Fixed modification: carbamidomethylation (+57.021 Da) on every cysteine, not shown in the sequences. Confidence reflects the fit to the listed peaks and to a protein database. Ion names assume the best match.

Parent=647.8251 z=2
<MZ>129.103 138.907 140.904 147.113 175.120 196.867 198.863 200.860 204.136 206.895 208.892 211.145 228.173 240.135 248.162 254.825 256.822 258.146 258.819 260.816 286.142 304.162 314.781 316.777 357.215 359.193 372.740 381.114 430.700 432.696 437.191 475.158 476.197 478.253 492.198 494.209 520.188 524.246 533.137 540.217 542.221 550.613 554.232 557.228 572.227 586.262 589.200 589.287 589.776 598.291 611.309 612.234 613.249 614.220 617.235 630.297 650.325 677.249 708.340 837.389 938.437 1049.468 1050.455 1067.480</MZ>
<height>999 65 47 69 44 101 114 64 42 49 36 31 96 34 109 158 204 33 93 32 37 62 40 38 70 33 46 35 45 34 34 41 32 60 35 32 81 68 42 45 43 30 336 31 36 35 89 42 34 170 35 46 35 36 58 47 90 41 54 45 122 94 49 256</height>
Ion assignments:
147.113	y1 +K
248.162	y2 +T
478.253	y4 +TE
708.340	y6 +TE
837.389	y7 +E
938.437	y8 +T
1067.480	y9 +E
598.291	y10^2 +K
228.173	b2 +VK
357.215	b3 +E
524.246	b9^2
129.103	y1-18
359.193	y3-18
589.287	y5-18
1049.468	y9-18
1050.455	y9-17
589.776	y10-17^2
211.145	b2-17
ID: VKETETETETK
Probability: 99%
Modifications: none
Theoretical neutral mass: 1293.6300 Da
Matched intensity: 46%
Bond coverage: 8 of 10
Residues whose order the peaks leave open: T6-E7, T8-E9

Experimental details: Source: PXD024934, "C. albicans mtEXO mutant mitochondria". The material is from Candida albicans. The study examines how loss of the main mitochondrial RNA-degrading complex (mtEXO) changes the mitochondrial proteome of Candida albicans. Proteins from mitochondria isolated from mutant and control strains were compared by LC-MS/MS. Sample details: material: isolated mitochondria; extract: FASP trypsin digest. Protease: trypsin. Mass spectrometer LTQ Orbitrap Elite, fragmentation HCD.